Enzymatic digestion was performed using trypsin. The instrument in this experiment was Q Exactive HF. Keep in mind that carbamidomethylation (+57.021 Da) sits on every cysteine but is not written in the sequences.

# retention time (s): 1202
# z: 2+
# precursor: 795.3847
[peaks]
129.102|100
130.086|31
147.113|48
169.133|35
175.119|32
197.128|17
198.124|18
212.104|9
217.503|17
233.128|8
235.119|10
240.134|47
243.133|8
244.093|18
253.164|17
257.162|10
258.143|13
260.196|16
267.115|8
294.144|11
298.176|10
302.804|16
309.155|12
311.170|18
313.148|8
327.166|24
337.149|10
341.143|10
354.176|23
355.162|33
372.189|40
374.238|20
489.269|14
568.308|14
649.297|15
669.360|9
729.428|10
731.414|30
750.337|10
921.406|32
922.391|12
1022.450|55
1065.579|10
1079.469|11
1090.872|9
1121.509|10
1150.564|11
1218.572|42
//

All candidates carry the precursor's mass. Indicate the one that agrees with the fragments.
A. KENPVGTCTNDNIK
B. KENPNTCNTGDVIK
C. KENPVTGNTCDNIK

The answer is KENPVTGNTCDNIK, option C.

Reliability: confident
Ions assigned:
- y1, 147.113
- y2, 260.196
- y3, 374.238
- y4, 489.269
- y5, 649.297
- y6, 750.337
- y8, 921.406
- y9, 1022.450
- y10, 1121.509
- y11, 1218.572
- b2, 258.143
- b3, 372.189
- b5, 568.308
- b6, 669.360
- y1-H2O, 129.102
- y1-NH3, 130.086
- b2-H2O, 240.134
- b3-H2O, 354.176
- b3-NH3, 355.162
- PV-CO internal, 169.133
- PV internal, 197.128
- NP internal, 212.104
- EN internal, 244.093
- PVT internal, 298.176
- NPV internal, 311.170
- ENP internal, 341.143